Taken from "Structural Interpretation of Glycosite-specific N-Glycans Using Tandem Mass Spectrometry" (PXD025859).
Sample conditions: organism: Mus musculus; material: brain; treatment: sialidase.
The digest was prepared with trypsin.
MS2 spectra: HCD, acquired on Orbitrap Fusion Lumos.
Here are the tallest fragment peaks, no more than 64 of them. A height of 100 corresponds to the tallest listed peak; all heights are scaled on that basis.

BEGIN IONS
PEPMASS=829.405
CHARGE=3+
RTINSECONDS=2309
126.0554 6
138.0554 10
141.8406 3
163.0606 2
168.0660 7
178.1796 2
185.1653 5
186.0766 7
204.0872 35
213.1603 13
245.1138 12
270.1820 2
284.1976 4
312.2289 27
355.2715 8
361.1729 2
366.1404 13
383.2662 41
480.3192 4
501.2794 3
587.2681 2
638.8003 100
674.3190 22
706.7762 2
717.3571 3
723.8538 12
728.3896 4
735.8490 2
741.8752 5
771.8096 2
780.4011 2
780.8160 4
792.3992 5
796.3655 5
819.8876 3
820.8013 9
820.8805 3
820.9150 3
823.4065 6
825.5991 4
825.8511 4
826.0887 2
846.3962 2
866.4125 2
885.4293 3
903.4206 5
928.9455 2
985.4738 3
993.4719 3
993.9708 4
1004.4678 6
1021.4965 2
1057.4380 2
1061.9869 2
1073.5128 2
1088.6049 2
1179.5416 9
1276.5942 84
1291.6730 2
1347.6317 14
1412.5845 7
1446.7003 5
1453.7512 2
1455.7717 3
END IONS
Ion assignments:
y4+ 501.2794
y6+ +SE 717.3571
y7+ +E 846.3962
y8+ +G 903.4206
y9+ +T 1004.4678
b14++ 741.8752
b15++ +T 792.3992
b16++ +G 820.9150
b17++ +E 885.4293
b18++ +S 928.9455
b19++ +E 993.4719
b7-H2O++ 361.1729
p-H2O+++ 823.4065
b19++ isotope 993.9708
Peptide call: IISAHGC(cam)KVDNSSLTGESEPQTR, 90%
PTMs: carbamidomethylation on C7; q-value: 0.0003; Precursor neutral mass: 2485.193 Da